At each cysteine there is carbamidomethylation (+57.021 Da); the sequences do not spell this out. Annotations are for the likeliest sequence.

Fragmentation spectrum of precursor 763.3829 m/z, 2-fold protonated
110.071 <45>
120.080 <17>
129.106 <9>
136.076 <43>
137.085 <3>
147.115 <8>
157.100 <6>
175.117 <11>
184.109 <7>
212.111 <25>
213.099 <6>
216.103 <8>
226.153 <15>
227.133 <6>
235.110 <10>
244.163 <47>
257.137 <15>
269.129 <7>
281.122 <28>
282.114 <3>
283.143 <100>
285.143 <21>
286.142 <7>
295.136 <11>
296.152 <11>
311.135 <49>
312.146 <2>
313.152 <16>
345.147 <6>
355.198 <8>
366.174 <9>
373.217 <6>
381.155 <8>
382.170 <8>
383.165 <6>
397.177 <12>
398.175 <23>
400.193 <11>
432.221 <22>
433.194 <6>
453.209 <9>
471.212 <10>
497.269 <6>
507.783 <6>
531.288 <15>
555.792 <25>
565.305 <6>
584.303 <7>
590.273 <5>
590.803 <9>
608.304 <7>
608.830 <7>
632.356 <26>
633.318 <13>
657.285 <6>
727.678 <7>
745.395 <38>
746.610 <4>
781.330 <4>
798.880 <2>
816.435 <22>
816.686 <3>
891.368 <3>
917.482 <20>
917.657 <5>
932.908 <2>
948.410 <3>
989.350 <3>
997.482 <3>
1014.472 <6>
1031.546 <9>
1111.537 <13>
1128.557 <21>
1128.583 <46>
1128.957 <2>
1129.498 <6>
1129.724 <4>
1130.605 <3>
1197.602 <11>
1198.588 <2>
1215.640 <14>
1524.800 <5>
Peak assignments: 120.080 [imm. F]; 136.076 [imm. Y]; 175.117 [y1]; 235.110 [internal FS]; 283.143 [a2]; 286.142 [y2-H2O]; 295.136 [internal PNT-H2O]; 311.135 [b2]; 313.152 [internal PNT]; 373.217 [y6²⁺]; 398.175 [b3]; 432.221 [y3]; 497.269 [internal PNTAL]; 507.783 [y9-NH3²⁺]; 531.288 [y4]; 555.792 [y10-H2O²⁺]; 608.304 [y11²⁺]; 632.356 [y5]; 745.395 [y6]; 781.330 [b7]; 816.435 [y7]; 917.482 [y8]; 1014.472 [y9-NH3]; 1031.546 [y9]; 1111.537 [y10-NH3]; 1128.583 [y10]; 1197.602 [y11-H2O]; 1198.588 [y11-NH3]; 1215.640 [y11]
Putative peptide: YFSPNTALTVQER
Match confidence: very strong
Elemental formula: C68H104N18O22 | Precursor error: -3.9 ppm | Share of listed intensity explained: 54% | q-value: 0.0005 | From protein: Cystatin-2 (A0A1Z5L5T0) | Location: 403-415 | Precursor neutral mass: 1524.751 Da | Residues whose order the peaks leave open: Y1-F2, Q11-E12

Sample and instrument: The sample material stems from Ornithodoros moubata. Sample conditions: material: saliva; time: adult, newly moulted, 4 months old; treatment: pilocarpine-stimulated salivation. Enzyme: trypsin. The mass spectrometer used for acquisition was TripleTOF 6600.